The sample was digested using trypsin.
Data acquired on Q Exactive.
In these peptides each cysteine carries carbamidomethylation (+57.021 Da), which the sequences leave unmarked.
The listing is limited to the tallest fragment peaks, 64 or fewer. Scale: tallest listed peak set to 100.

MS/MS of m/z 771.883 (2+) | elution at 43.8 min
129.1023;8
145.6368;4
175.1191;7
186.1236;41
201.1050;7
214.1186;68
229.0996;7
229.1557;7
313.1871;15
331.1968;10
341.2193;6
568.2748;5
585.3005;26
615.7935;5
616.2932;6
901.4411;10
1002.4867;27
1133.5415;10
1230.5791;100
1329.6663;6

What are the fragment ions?
175.1191 y1 +R | 585.3005 y5 | 901.4411 y8 +TSQ | 1002.4867 y9 +T | 1230.5791 y11 +PM | 615.7935 y11²⁺ | 214.1186 b2 +NV | 313.1871 b3 +V | 568.2748 y5-NH3 | 186.1236 a2 | 201.1050 int(PM-CO) | 229.0996 int(PM) | 616.2932 y11²⁺ isotope

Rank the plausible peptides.
NVVPMTTSQPPSER (high)